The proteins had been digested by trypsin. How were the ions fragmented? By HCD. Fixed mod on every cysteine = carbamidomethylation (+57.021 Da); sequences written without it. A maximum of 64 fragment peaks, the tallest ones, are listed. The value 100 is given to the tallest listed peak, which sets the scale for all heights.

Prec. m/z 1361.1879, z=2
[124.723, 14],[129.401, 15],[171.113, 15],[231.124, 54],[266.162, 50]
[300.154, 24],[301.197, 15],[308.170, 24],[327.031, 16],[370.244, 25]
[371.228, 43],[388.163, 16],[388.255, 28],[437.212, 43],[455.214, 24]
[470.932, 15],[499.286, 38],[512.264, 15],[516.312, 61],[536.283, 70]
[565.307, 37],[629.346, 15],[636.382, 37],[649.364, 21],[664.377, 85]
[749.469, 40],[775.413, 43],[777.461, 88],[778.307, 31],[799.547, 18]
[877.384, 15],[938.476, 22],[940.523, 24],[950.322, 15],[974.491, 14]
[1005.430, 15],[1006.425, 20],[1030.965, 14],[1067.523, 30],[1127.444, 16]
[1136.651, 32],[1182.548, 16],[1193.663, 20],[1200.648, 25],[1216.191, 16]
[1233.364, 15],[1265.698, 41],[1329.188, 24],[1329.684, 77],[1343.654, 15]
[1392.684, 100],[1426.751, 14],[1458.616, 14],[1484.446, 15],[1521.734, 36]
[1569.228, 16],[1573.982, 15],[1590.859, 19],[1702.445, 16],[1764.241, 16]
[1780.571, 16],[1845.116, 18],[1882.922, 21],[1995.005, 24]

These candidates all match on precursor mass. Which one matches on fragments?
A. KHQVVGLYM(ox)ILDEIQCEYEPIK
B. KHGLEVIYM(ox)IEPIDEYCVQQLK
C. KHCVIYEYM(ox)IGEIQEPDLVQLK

Chosen: B (KHGLEVIYM(ox)IEPIDEYCVQQLK). The matched b and y ions number 2 for A, 16 for B and 2 for C.

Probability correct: 99%
Peaks accounted for:
171.113	GL internal
266.162	b2
300.154	GLE internal
308.170	HGL internal
370.244	y3-H2O
371.228	y3-NH3
388.163	CVQ internal
388.255	y3
437.212	HGLE internal
455.214	EPID internal
499.286	y4-NH3
516.312	y4
565.307	b5
636.382	a6
664.377	b6
749.469	a7
775.413	y6
777.461	b7
778.307	PIDEYC internal
938.476	y7
940.523	b8
1067.523	y8
1136.651	b10-CH4SO
1182.548	y9
1200.648	b10
1329.188	precursor-CH4SO^2
1329.684	b11
1392.684	y11
1426.751	b12
1521.734	y12
1590.859	b14-CH4SO